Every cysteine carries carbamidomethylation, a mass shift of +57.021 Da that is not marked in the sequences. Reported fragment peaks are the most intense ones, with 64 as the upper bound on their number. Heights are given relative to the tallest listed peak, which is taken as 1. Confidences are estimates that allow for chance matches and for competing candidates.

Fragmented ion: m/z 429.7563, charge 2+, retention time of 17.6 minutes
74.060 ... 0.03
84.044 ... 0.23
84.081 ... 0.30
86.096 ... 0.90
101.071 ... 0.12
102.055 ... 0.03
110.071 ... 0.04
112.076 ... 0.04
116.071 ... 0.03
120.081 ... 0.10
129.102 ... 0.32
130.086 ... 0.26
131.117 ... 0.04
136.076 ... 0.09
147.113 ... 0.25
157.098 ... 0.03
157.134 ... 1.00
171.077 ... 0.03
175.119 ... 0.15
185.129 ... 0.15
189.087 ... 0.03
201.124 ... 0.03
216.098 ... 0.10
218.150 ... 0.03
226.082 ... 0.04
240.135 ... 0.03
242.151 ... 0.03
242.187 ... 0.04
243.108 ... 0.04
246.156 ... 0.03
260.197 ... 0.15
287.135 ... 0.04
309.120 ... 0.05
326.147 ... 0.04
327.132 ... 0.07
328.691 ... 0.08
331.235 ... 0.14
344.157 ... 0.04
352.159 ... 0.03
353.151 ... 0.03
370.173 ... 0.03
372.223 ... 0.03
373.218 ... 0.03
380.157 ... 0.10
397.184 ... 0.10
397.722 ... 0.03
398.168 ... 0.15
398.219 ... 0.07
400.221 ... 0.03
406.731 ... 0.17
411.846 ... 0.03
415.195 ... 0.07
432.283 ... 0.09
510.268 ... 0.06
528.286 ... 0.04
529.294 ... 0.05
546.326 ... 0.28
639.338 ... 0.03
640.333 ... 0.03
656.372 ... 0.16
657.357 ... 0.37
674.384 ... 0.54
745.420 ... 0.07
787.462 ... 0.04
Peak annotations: 157.134 (a2), 86.096 (imm L/I), 674.384 (y6), 657.357 (y6-NH3), 129.102 (y1-H2O), 84.081 (imm K-NH3), 546.326 (y5), 130.086 (y1-NH3), 147.113 (y1), 84.044 (imm Q-NH3), 656.372 (y6-H2O), 260.197 (y2), 185.129 (b2), 331.235 (y3), 101.071 (imm Q), 216.098 (NT internal), 432.283 (y4), 328.691 (y6-H2O²⁺), 415.195 (QNTA internal), 510.268 (b5-H2O), 529.294 (y5-NH3), 287.135 (NTA internal), 344.157 (QNT internal), 326.147 (QNT-H2O internal), 787.462 (y7), 243.108 (QN internal), 242.187 (y2-H2O), 242.151 (LQ internal), 74.060 (imm T), 400.221 (NTAL internal)
Peptide call: ALQNTALK (confidence 99%)
Modifications: none
Calculated monoisotopic mass: 857.4971 Da
Mass error: +1.1 ppm
Share of listed intensity explained: 76%
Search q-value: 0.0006
Observed mass: 857.498 Da
Order not shown by the fragments: none

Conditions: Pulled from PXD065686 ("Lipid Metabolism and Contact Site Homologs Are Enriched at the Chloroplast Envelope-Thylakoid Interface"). The sample under study is from Lathyrus oleraceus. Digested with trypsin. Recorded on Orbitrap Eclipse.